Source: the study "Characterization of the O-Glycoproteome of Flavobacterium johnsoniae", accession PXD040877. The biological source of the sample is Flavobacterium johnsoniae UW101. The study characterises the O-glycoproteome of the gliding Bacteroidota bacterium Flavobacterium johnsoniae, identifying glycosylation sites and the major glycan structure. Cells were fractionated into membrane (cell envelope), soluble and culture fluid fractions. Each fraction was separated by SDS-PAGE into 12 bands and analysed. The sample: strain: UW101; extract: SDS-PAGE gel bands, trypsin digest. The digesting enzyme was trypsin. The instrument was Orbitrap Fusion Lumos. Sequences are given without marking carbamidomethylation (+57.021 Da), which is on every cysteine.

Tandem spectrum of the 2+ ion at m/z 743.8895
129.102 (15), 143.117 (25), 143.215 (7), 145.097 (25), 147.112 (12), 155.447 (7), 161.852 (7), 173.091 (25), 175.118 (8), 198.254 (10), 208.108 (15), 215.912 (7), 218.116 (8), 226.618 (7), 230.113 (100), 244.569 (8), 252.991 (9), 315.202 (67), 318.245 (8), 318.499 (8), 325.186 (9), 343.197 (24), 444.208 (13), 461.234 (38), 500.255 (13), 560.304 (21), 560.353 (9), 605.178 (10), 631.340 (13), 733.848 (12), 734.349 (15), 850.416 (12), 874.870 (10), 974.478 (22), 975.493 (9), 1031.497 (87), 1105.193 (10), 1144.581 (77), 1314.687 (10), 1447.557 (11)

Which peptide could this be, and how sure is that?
{"TAGILGDDLAVNAEK": 0.99}

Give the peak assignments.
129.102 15 y1-H2O
143.117 25 unassigned
143.215 7 unassigned
145.097 25 a2
147.112 12 y1
155.447 7 unassigned
161.852 7 unassigned
173.091 25 b2
175.118 8 unassigned
198.254 10 unassigned
208.108 15 unassigned
215.912 7 unassigned
218.116 8 unassigned
226.618 7 unassigned
230.113 100 b3
244.569 8 unassigned
252.991 9 unassigned
315.202 67 a4
318.245 8 unassigned
318.499 8 unassigned
325.186 9 b4-H2O
343.197 24 b4
444.208 13 y4-NH3
461.234 38 y4
500.255 13 unassigned
560.304 21 y5
560.353 9 unassigned
605.178 10 unassigned
631.340 13 y6
733.848 12 unassigned
734.349 15 unassigned
850.416 12 unassigned
874.870 10 unassigned
974.478 22 y9
975.493 9 unassigned
1031.497 87 y10
1105.193 10 unassigned
1144.581 77 y11
1314.687 10 y13
1447.557 11 unassigned

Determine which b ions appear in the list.
b2, b3 and b4.